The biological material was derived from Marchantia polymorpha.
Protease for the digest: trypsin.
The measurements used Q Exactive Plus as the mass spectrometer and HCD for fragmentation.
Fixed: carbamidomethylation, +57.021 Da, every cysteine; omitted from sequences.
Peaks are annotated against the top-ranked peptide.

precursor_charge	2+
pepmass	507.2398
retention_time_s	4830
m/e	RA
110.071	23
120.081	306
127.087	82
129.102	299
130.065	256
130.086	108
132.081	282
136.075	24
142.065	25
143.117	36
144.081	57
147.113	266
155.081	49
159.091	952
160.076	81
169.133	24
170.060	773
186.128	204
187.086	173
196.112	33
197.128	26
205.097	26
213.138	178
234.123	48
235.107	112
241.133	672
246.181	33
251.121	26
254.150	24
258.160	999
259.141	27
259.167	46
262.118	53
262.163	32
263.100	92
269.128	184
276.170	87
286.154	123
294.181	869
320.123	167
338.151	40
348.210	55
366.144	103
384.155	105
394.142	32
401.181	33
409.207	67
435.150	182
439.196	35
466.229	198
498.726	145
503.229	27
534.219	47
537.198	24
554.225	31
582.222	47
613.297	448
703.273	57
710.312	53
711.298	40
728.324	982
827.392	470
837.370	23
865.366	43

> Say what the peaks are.
y1 +K (147.113), y2 +F (294.181), y3 +D (409.207), y4 +G (466.229), y5 +F (613.297), y6 +D (728.324), y7 +V (827.392), b2 +WV (286.154), b3 +D (401.181), y1-H2O (129.102), y1-NH3 (130.086), y2-H2O (276.170), y6-H2O (710.312), y6-NH3 (711.298), a2 (258.160), parent-NH3++ (498.726), internal-FG (205.097), internal-DFG (320.123), internal-DFGD (435.150), immonium F (120.081), immonium W (159.091)

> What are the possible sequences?
WVDFGDFK 0.99

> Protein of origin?
DUF2470 domain-containing protein (Mp_4g17980, A0AAF6BB14), residues 248 to 255 (not unique: other genes encoding it, 1).

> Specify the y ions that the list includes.
y1, y2, y3, y4, y5, y6 and y7.